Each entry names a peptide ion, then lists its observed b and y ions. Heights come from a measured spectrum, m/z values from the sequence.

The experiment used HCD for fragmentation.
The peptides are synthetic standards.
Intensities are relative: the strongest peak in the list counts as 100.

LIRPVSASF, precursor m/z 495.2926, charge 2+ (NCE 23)
166.086[79] y1+
227.175[6] b2+
253.118[69] y2+
324.155[4] y3+
333.719[2] b6++
369.237[9] b7++
383.277[16] b3+
411.187[4] y4+
412.753[31] b8++
579.398[13] b5+
607.309[12] y6+
666.430[16] b6+
737.467[94] b7+
763.410[18] y7+
824.499[100] b8+
876.494[2] y8+

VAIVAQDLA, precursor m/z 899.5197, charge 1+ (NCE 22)
284.197[15] b3+
318.166[2] y3+
383.265[20] b4+
446.225[23] y4+
454.302[26] b5+
517.262[35] y5+
582.361[38] b6+
616.330[22] y6+
697.388[90] b7+
729.414[9] y7+
810.472[100] b8+

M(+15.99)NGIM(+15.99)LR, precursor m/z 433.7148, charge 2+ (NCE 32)
175.119[45] y1+
262.086[25] b2+
274.665[2] y4++
288.203[55] y2+
303.176[2] y5++
319.107[9] b3+
360.197[3] y6++
432.191[1] b4+
435.238[100] y3+
548.323[23] y4+
605.344[63] y5+
719.387[25] y6+

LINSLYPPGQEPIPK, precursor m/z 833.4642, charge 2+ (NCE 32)
227.175[10] b2+
244.166[13] y2+
341.218[7] b3+
428.250[14] b4+
454.302[9] y4+
481.769[6] y9++
541.334[4] b5+
583.345[2] y5+
704.398[2] b6+
720.380[4] y13++
768.425[4] y7+
865.478[12] y8+
962.531[100] y9+
1125.594[25] y10+
1238.678[2] y11+
1325.710[2] y12+
1439.753[2] y13+

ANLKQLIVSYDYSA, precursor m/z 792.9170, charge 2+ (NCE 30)
177.087[70] y2+
186.087[31] b2+
299.171[21] b3+
340.150[30] y3+
391.250[4] b7++
427.266[12] b4+
440.784[12] b8++
455.177[8] y4+
484.300[16] b9++
555.325[26] b5+
618.241[7] y5+
623.346[8] b11++
668.409[66] b6+
705.273[5] y6+
748.393[8] b13++
781.493[100] b7+
804.341[11] y7+
880.561[91] b8+
967.594[27] b9+
1130.657[9] b10+
1245.684[62] b11+